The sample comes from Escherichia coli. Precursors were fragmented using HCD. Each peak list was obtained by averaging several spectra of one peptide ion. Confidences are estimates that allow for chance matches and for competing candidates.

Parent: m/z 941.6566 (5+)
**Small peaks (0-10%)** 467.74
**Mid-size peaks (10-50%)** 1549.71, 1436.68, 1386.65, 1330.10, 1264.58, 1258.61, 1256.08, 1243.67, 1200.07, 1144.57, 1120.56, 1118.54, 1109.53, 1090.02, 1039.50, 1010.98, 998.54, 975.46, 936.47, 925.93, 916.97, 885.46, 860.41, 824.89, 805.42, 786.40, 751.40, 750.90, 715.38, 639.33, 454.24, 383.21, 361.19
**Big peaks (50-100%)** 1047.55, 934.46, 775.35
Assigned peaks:
  1047.55 b10
  934.46 b9
  775.35 y13++
  1118.54 y21++
  1549.71 y13
  925.93 y16++
  1243.67 b12
  1039.50 y19++
  975.46 y17++
  1200.07 y22++
  860.41 y15++
  1386.65 y25++
  1264.58 y23++
  1330.10 y24++
  805.42 b8
  1090.02 y20++
  824.89 y14++
  1010.98 y18++
  454.24 int PVWA
  751.40 b14++ iso1
  383.21 int PVW
  750.90 b14++
  1256.08 y23-NH3++
  1109.53 y21-H2O++
  715.38 b13++
  467.74 b9++
Suggested sequence: AVHPLTGEEIPVWAAN(deam)FVLMEYGTGAVMAVPGHDQRDYEFASK
Posterior probability: 99%
Other possibilities: -
Formula: C213H315N53O64S2; Calculated monoisotopic mass: 4703.2465 Da; From protein: Leucine--tRNA ligase (leuS, P07813); Location: 309-351; Protein's organism: Escherichia coli